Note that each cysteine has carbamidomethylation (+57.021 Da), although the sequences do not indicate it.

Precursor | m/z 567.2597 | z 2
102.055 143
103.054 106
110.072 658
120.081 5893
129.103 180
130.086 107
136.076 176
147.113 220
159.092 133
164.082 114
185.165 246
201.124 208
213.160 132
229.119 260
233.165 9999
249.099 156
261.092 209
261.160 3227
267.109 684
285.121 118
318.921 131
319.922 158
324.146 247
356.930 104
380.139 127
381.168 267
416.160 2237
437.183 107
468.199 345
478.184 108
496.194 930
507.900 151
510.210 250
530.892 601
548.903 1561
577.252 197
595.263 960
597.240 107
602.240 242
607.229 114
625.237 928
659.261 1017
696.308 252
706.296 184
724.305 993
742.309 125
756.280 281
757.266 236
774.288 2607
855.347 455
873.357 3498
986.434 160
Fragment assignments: y3 +HEM at 416.160, y4 +W at 602.240, y5 +G at 659.261, y6 +D at 774.288, y7 +V at 873.357, y7++ at 437.183, y8 +I at 986.434, b2 +FI at 261.160, y2-H2O at 261.092, y6-H2O at 756.280, y7-H2O at 855.347, a2 at 233.165, int(IV-CO) at 185.165, int(IV) at 213.160, int(HE-H2O) at 249.099, int(HE) at 267.109, int(WH) at 324.146, int(GWH) at 381.168, int(DGWH) at 496.194, int(GWHE) at 510.210, imm E at 102.055, imm H at 110.072, imm F at 120.081, imm W at 159.092
First choice: FIVDGWHEM, secure
Calculated monoisotopic mass: 1132.5012 Da
Matched intensity: 79%
Taxon: Homo sapiens
Neutral mass: 1132.505 Da
Order not fixed by the main ion series: H7-M9

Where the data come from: Biological source: Homo sapiens. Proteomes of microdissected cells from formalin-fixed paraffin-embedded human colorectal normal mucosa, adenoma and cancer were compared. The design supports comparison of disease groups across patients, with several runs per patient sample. Recorded for this sample: material: colorectal tissue, microdissected cells (FFPE); clinical group: adenoma. Peptides were fragmented with HCD.